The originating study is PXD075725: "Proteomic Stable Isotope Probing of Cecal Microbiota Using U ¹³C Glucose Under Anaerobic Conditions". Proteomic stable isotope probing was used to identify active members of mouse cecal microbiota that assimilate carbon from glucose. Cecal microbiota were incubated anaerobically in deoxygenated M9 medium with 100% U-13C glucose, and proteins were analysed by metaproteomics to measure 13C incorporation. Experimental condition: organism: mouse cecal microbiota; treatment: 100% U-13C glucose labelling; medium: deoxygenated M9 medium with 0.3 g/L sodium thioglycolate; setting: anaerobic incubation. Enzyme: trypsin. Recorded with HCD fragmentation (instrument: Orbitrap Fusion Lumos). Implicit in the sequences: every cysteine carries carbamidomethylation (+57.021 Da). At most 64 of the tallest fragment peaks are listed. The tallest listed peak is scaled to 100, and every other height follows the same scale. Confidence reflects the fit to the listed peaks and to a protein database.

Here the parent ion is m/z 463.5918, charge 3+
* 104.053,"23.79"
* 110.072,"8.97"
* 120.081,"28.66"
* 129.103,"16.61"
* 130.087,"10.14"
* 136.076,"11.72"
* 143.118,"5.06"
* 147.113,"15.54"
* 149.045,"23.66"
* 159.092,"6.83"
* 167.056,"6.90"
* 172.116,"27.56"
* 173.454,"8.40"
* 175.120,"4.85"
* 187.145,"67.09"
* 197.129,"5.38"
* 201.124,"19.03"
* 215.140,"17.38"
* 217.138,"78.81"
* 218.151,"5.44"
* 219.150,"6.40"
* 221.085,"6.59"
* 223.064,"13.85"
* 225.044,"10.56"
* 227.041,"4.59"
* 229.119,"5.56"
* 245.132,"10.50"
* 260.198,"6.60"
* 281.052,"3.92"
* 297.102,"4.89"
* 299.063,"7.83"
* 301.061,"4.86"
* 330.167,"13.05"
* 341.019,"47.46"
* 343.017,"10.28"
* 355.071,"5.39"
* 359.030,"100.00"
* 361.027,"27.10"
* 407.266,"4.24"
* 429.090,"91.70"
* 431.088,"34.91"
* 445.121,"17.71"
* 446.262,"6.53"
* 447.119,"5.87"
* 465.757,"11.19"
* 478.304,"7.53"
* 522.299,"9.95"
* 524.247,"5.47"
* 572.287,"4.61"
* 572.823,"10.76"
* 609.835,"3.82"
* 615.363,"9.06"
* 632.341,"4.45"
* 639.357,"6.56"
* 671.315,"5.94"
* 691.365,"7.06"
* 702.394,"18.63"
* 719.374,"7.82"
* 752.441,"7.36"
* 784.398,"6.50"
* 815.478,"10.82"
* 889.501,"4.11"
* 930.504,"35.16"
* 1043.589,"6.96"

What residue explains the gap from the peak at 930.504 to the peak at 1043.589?
With a residue mass of 113.084, leucine or isoleucine (L/I) matches the gap of 113.085.

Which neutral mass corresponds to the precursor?
1387.754 Da, the result of (m/z minus 1.00728) times 3.

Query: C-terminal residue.
Residue: lysine (K).

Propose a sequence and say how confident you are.
MLTLDLSHAFLK
Reliability: secure

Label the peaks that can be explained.
- 104.053: imm M
- 110.072: imm H
- 120.081: imm F
- 129.103: y1-H2O+
- 130.087: y1-NH3+
- 147.113: y1+
- 217.138: a2+
- 245.132: b2+
- 260.198: y2+
- 330.167: int. TLD
- 407.266: y3+
- 465.757: y8++
- 478.304: y4+
- 522.299: y9++
- 572.823: y10++
- 615.363: y5+
- 702.394: y6+
- 815.478: y7+
- 930.504: y8+
- 1043.589: y9+

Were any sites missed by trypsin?
The peptide contains none.

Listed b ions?
b2.